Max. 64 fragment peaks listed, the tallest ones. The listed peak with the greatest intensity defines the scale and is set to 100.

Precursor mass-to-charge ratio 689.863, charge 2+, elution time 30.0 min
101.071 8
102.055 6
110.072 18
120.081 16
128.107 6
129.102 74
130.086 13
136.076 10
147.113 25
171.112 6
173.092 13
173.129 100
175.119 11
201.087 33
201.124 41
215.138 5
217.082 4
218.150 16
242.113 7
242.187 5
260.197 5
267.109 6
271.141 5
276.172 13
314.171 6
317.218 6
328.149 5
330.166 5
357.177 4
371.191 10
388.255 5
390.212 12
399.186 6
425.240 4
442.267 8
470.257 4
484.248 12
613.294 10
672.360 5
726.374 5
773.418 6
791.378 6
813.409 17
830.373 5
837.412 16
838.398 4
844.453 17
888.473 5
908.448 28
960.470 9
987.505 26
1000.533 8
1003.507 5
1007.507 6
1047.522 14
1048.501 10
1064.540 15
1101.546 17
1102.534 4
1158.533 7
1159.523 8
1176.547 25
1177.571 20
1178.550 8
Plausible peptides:
1. ADIGIAM(ox)GSGTAVAK as its M+1 isotope, probability 0.99
Modified residues: oxidation on M7; Formula: C57H100N16O21S; Calculated monoisotopic mass: 1376.6970 Da; Precursor neutral mass: 1377.711 Da (M+1 peak)
Ions assigned:
129.102 → y1-H2O
130.086 → y1-NH3
147.113 → y1
201.124 → y2-NH3
218.150 → y2
317.218 → y3
357.177 → b4
388.255 → y4
442.267 → a5
470.257 → b5
672.360 → y8-H2O
773.418 → y9-CH4SO
837.412 → y9
844.453 → y10-CH4SO
908.448 → y10

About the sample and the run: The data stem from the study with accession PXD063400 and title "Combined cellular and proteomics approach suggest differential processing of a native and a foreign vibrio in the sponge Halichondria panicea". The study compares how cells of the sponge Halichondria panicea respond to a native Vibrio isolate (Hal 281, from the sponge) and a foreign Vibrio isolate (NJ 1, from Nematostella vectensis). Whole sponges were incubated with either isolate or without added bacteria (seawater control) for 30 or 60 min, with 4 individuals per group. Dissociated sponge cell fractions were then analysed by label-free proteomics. Conditions of this sample: organism: Halichondria panicea; material: dissociated sponge cells. Proteolytic enzyme: trypsin. Spectra from Q Exactive Plus, fragmentation method HCD.